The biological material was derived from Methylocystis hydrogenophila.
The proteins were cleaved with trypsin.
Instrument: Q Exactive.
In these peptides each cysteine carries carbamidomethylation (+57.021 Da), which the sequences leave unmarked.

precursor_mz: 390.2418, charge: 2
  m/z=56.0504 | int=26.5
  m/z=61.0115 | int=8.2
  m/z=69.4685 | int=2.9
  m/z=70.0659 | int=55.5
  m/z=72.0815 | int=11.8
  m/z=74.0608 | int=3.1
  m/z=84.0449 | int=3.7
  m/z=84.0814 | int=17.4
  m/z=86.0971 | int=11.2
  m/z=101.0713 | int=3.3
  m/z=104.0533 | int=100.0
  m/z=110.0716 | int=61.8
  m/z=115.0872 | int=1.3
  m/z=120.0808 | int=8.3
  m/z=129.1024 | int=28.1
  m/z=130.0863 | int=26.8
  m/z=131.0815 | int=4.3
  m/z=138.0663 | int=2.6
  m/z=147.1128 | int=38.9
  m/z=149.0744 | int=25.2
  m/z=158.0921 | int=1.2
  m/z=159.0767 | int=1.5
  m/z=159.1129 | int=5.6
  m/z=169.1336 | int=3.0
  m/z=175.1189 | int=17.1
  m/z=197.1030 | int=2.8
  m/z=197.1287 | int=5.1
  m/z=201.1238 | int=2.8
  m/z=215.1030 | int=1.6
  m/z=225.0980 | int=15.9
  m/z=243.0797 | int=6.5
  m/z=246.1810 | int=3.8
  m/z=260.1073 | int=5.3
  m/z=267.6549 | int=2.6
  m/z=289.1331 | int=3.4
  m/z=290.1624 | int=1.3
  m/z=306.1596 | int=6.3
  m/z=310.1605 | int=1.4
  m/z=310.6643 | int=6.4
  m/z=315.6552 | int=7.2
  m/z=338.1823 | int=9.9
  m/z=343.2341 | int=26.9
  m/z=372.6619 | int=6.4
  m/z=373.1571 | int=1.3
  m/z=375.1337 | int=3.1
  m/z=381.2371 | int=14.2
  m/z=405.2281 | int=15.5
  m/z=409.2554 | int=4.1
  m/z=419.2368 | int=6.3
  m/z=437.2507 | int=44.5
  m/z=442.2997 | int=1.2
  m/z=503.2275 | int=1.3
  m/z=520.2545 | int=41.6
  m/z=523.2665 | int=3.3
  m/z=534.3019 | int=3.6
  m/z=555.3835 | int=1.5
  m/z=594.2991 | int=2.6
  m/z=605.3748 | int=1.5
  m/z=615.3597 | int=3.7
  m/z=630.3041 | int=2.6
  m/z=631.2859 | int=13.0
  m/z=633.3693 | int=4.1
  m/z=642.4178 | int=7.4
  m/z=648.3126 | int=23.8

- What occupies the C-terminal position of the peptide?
  K, lysine.

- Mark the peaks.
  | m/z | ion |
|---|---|
| 147.1128 | y1 +K |
| 246.1810 | y2 +V |
| 343.2341 | y3 +P |
| 442.2997 | y4 +V |
| 555.3835 | y5 +I |
| 642.4178 | y6 +S |
| 225.0980 | b2 +HS |
| 338.1823 | b3 +I |
| 437.2507 | b4 +V |
| 534.3019 | b5 +P |
| 267.6549 | b5^2 |
| 633.3693 | b6 +V |
| 129.1024 | y1-18 |
| 130.0863 | y1-17 |
| 419.2368 | b4-18 |
| 615.3597 | b6-18 |
| 197.1030 | a2 |
| 409.2554 | a4 |
| 605.3748 | a6 |
| 381.2371 | prec-18^2 |
| 169.1336 | int. VP-28 |
| 197.1287 | int. VP |
| 201.1238 | int. SI |
| 70.0659 | imm. P |
| 72.0815 | imm. V |
| 84.0814 | imm. K-17 |
| 86.0971 | imm. L/I |
| 110.0716 | imm. H |

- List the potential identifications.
  HSIVPVK (near certain, 99%)

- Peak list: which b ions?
  b2, b3, b4, b5 and b6.